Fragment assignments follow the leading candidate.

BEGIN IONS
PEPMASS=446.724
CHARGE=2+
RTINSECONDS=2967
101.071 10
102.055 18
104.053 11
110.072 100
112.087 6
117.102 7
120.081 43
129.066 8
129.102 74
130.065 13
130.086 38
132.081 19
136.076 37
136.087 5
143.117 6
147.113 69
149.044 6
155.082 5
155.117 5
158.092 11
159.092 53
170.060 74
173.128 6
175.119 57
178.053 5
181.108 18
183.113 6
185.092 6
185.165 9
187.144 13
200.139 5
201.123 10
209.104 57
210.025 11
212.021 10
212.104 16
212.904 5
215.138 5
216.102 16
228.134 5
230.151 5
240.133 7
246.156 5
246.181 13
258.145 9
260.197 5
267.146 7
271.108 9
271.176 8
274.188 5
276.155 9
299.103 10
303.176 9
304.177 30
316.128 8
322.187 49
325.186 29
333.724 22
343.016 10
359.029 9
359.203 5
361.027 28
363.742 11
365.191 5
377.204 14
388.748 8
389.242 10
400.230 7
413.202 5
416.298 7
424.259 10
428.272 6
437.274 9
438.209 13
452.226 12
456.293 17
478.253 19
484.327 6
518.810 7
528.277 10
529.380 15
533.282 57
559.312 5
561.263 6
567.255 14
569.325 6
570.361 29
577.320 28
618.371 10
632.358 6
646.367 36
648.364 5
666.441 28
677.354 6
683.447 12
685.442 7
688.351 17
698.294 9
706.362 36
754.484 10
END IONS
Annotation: y1 +K (147.11); y2 +E (276.16); y3 +T (377.20); y4 +T (478.25); y5 +V (577.32); y6 +E (706.36); b2 +WE (316.13); y1-H2O (129.10); y1-NH3 (130.09); y2-H2O (258.15); y5-H2O (559.31); y6-H2O (688.35); p-NH3 2+ (438.21); immonium E (102.06); immonium W (159.09)
Putative IDs:
1) WEVTTEK: near certain
Modified residues: none
Matched intensity: 24%
Bond coverage: 6 of 6
Species: Mus musculus
Precursor neutral mass: 891.433 Da
Order not shown by the fragments: none
Looks chimeric with: HAIPNLVK, 2+, precursor 446.27. Ions: b2 (209.10); y2 (246.18); b3 (322.19); b5 (533.28); y5 (570.36); b6 (646.37); y6 (683.45); y7 (754.48)

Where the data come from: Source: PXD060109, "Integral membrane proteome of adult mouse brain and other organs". In terms of species, the sample is from Mus musculus. Conditions of this sample: genotype: wild type; material: lung; extract: integral membrane fraction (carbonate-extracted); time: adult. The digestion used trypsin.